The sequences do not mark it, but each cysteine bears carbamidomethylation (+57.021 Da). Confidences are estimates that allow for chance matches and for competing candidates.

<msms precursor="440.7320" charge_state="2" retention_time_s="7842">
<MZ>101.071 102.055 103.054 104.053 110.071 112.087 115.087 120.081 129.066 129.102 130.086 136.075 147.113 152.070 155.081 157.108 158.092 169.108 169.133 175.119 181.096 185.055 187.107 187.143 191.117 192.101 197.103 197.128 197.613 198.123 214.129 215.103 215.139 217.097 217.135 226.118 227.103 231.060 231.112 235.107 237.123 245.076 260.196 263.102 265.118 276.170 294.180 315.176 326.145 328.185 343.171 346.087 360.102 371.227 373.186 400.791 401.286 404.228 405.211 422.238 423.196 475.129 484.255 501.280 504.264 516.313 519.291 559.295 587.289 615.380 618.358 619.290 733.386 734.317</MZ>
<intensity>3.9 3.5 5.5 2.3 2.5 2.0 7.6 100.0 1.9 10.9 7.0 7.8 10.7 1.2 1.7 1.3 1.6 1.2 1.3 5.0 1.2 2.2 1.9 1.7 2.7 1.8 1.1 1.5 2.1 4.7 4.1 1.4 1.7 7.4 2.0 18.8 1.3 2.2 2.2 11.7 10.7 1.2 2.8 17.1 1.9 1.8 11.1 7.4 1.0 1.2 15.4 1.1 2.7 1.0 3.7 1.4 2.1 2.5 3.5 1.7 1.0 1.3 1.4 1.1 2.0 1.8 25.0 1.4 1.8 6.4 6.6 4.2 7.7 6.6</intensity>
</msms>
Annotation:
ion	m/z
imm Q	101.071
imm F	120.081
y(1)-H2O	129.102
y(1)-NH3	130.086
y(1)	147.113
int VP-CO	169.133
int DV-CO	187.107
int VP	197.128
int PQ-CO	198.123
int DV	215.103
int PQ	226.118
a(2)	235.107
b(2)	263.102
y(2)-H2O	276.170
y(2)	294.180
int PQF	373.186
y(3)-H2O	404.228
y(3)-NH3	405.211
y(3)	422.238
y(4)-H2O	501.280
y(4)	519.291
y(5)	618.358
y(6)	733.386
Sequences that fit: {"FDVPQFK": 0.99}
Modifications: none; Molecular formula: C43H61N9O11; Mass error: +0.4 ppm; Share of listed intensity explained: 62%; Cleavages seen: 6 of 6; Neutral mass: 879.449 Da; Order not fixed by the main ion series: none

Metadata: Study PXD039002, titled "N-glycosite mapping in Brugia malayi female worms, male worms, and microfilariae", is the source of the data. The biological source of the sample is Brugia malayi. Sample conditions: material: whole worms; time: adult male; treatment: PNGase F deglycosylation in 18O water; extract: total tryptic peptides (no enrichment). Digested with trypsin. The data come from Q Exactive.